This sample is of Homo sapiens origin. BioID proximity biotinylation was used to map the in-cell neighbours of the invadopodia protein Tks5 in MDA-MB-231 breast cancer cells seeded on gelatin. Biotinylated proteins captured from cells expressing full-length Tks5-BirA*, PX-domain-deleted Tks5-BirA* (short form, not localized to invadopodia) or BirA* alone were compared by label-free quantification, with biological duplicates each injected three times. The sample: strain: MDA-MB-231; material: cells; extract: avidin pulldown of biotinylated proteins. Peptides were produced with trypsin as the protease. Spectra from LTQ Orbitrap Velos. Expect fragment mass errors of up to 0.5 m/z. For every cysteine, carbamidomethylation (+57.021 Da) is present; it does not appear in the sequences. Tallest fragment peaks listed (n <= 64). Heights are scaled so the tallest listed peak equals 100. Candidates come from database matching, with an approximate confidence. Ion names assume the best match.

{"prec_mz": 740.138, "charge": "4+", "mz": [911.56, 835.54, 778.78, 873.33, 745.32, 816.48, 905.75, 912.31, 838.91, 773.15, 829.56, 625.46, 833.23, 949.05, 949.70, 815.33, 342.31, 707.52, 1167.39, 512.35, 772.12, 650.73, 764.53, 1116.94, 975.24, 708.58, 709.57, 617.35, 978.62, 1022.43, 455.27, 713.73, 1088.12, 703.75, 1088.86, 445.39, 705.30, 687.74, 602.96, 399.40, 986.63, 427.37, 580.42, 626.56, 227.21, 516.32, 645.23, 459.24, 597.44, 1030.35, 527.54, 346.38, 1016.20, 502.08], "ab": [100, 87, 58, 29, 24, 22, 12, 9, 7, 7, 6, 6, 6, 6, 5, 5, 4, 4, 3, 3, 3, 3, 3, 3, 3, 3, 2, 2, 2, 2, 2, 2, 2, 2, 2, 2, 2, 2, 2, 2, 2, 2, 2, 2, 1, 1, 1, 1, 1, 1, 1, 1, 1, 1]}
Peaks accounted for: -
Best match: no confident match